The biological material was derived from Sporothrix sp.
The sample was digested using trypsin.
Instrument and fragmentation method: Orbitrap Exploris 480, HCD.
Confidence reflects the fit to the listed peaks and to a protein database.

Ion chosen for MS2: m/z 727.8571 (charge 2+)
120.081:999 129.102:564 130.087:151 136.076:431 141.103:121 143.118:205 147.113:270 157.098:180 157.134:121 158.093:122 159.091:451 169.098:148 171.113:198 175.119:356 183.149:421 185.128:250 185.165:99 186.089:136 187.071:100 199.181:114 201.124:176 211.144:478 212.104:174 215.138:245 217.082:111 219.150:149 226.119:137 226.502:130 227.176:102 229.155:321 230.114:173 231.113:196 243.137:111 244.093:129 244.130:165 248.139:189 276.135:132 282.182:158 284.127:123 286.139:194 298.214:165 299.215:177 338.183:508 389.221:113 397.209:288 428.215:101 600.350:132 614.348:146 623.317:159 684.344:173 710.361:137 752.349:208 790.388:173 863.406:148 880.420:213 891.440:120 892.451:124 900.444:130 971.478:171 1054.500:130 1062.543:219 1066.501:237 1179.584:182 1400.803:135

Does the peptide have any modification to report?
Negative.

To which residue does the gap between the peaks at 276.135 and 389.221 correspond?
A gap of 113.086 fits leucine or isoleucine (L/I), residue mass 113.084.

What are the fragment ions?
y1 (175.119); y2 (338.183); y5 (623.317); y7 (880.420); y8 (1066.501); y9 (1179.584); b2 (276.135); b3 (389.221); y1-NH3 (158.093); a2 (248.139); internal QEGL (428.215); imm. F (120.081); imm. Y (136.076); imm. W (159.091)

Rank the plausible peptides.
QFLWQEGLDYR
ID confidence: 0.99
Probable co-eluting peptide: VGEIYTPWSSWK, charge 2, m/z 726.86; its peaks: y1 (147.113); b2 (157.098); b3 (286.139); y6 (790.388); y7 (891.440); y8 (1054.500)